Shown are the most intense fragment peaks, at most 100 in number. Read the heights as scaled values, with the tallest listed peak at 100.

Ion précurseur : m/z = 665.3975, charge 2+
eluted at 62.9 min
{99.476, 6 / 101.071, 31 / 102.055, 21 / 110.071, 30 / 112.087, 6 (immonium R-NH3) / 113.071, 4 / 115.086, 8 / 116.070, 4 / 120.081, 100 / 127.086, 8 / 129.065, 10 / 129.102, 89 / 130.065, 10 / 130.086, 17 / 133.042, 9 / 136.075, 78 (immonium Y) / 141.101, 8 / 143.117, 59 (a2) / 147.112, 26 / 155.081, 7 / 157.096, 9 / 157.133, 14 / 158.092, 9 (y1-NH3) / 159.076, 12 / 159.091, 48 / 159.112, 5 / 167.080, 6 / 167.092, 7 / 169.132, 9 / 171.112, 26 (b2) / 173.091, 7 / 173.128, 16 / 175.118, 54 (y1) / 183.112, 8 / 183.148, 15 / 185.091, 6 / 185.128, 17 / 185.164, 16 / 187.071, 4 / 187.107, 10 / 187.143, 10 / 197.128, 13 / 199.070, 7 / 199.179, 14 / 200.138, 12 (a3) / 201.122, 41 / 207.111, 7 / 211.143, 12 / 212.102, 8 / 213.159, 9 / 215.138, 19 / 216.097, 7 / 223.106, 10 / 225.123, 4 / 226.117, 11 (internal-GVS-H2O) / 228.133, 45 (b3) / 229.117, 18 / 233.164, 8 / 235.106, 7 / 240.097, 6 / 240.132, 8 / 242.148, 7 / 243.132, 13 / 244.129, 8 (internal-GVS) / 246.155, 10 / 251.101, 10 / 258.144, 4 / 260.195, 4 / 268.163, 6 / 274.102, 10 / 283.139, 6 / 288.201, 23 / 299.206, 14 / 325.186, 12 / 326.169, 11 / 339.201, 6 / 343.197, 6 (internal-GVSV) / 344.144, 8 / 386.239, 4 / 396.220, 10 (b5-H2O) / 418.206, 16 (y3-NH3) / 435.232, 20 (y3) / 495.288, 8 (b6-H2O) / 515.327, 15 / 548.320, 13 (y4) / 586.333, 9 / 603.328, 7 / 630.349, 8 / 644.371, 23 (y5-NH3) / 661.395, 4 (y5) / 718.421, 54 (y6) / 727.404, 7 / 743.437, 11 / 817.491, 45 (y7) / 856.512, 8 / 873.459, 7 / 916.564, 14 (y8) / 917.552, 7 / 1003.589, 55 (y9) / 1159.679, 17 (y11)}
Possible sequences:
- GIGVSVVGIIPYR (prob. 0.99)
Chemical formula: C62H104N16O16
Monoisotopic mass: 1328.7816 Da
Precursor mass error: -0.9 ppm
Protein: ADP/ATP translocase (PTTT1_LOCUS19544, A0A8J9X2W8)
Species: Phaeodactylum tricornutum
Cleavage: one end was not made by the enzyme
Stretches of unproven order: G1-I2, P11-Y12

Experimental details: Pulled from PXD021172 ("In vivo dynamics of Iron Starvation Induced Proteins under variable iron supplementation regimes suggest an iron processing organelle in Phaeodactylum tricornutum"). Sample origin: Phaeodactylum tricornutum. Experimental condition: material: cells. Digestion of the proteins employed trypsin. Mass spectrometer used: Q Exactive Plus.